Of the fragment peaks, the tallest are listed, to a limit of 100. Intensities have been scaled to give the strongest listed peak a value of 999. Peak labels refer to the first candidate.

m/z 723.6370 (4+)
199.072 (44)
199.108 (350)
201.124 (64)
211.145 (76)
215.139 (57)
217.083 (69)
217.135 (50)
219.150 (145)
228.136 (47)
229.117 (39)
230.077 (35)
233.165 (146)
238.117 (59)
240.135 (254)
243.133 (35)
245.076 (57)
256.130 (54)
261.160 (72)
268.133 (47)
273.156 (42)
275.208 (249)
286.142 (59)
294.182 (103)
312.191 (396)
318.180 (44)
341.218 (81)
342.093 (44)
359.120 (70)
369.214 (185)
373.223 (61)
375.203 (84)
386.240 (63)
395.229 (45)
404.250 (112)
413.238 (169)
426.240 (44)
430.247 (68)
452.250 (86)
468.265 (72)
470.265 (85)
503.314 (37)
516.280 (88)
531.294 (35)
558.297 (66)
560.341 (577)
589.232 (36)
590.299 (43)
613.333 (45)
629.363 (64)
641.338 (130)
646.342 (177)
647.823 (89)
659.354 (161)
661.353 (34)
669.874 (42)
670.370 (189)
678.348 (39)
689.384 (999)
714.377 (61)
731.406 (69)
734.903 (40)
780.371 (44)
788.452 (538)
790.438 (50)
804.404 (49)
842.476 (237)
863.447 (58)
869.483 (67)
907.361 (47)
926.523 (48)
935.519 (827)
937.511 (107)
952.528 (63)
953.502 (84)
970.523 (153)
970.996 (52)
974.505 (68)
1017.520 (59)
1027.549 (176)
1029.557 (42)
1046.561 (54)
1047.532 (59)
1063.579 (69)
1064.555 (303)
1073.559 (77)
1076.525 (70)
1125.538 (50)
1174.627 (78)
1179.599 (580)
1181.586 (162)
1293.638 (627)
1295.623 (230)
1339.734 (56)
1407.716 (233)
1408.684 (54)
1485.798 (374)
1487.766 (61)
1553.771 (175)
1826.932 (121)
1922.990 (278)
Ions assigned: 275.208: y2, 404.250: y3, 503.314: y4, 560.341: y5, 689.384: y6, 788.452: y7, 935.519: y8, 468.265: y8++, 1064.555: y9, 1179.599: y10, 590.299: y10++, 1293.638: y11, 1553.771: y13, 641.338: y17+++, 199.108: b2, 312.191: b3, 413.238: b4, 470.265: b5, 714.377: b7, 842.476: b8, 970.523: b9, 613.333: b12++, 669.874: b13++, 1485.798: b14, 386.240: y3-H2O, 1046.561: y9-H2O, 1047.532: y9-NH3, 294.182: b3-H2O, 395.229: b4-H2O, 452.250: b5-H2O, 952.528: b9-H2O, 953.502: b9-NH3, 661.353: b13-NH3++, 734.903: b14-NH3++, 201.124: VE-CO internal, 211.145: PI internal, 215.139: IT internal, 217.083: N[Deamidated]E-CO internal, 228.136: IN internal, 229.117: VE internal, 230.077: NN[Deamidated] internal, 233.165: LF-CO internal, 238.117: TGP-H2O internal, 245.076: N[Deamidated]E internal, 256.130: TGP internal, 261.160: LF internal, 286.142: VEG internal, 318.180: GLF internal, 359.120: NN[Deamidated]E internal, 369.214: PITG internal, 373.223: PFK internal, 375.203: FIN internal, 430.247: GPFK internal, 516.280: PTGLF internal, 629.363: PTGLFI internal
Match: TPITGPFKQPTGLFINN[Deamidated]EFVEGVEKK
Confidence in the match: confident
Monoisotopic mass: 2890.5117 Da; Mass error: +2.5 ppm; Matched intensity: 70%; Cleavages seen: 20 of 25; Protein's organism: Sordaria macrospora; Order not fixed by the main ion series: T1-P2, P6-F7, P10-G12

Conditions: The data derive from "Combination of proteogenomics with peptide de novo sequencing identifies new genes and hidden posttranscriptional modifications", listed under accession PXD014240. The sample under study is from Sordaria macrospora. The proteins were cleaved with trypsin.